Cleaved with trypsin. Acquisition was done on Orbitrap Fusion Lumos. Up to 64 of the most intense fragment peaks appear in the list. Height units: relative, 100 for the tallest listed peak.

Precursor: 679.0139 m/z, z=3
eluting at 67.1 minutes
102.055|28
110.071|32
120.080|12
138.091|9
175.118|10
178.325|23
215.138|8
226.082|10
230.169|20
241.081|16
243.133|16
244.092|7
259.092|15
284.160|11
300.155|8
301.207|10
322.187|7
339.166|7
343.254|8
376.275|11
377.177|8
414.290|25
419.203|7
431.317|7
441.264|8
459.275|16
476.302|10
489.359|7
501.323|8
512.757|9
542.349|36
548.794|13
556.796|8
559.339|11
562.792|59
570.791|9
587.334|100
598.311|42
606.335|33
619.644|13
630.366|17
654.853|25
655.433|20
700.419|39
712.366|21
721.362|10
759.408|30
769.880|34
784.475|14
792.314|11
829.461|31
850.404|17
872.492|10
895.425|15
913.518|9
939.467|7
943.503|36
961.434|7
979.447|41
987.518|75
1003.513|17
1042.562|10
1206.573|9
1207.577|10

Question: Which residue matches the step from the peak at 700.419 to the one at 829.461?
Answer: The peaks are 129.042 apart, matching glutamate (E) with residue mass 129.043.

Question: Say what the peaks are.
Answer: 606.34 (y5) | 721.36 (y6 +D) | 850.40 (y7 +E) | 979.45 (y8 +E) | 1206.57 (y10 +NI) | 301.21 (b1 +(tmt)-A) | 459.28 (b3 +GT) | 587.33 (b4 +Q) | 700.42 (b5 +I) | 829.46 (b6 +E) | 943.50 (b7 +N) | 961.43 (y8-H2O) | 441.26 (b3-H2O) | 559.34 (a4) | 419.20 (int(DFR)) | 102.06 (immonium E) | 120.08 (immonium F) | 230.17 (tag ion) | 1207.58 (y10 13C)

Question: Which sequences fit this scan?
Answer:
* (tmt)-AGTQIENIEEDFRNGL - high

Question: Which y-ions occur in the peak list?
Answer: y5, y6, y7, y8 and y10.

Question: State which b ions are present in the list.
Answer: b1, b3, b4, b5, b6 and b7.

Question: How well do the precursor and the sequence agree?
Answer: Calculated m/z 679.0146 implies an error of -1.1 ppm.